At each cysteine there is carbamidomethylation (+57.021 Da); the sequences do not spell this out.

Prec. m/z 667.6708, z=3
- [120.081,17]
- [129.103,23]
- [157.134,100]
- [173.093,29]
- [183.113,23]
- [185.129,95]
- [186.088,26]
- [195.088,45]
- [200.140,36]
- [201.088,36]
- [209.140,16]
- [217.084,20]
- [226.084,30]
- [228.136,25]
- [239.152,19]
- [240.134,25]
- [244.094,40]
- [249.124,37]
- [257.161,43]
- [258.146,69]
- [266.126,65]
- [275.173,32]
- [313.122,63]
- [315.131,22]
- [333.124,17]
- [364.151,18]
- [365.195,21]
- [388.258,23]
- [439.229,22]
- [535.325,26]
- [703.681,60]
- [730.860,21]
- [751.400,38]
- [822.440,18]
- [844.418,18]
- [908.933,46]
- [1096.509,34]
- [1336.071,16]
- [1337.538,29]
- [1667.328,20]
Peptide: LAENIAGHVCNASEFLQK
Confidence in the match: 0.99
Modifications: only the fixed ones; Calculated monoisotopic mass: 1999.9786 Da; Share of listed intensity explained: 54%; Bond coverage: 9 of 17; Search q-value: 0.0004; Source protein: Catalase (MGAL_10B010952, A0A8B6BJ32); Location: 455-472; Taxon: Mytilus galloprovincialis
Marked peaks:
120.081,imm. F
129.103,y1-H2O
157.134,a2
185.129,b2
257.161,y2-H2O
258.146,y2-NH3
266.126,AGH internal
275.173,y2
315.131,AEN internal
364.151,SEF internal
365.195,AGHV internal
388.258,y3
535.325,y4
730.860,y13²⁺
751.400,y6
822.440,y7
844.418,y15²⁺
908.933,y16²⁺
1096.509,y9

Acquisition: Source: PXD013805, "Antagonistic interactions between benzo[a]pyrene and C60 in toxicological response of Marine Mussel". The specimen is from Mytilus galloprovincialis. Recorded for this sample: material: digestive gland. Protein digestion was performed with trypsin. Spectrometer: LTQ Orbitrap Velos.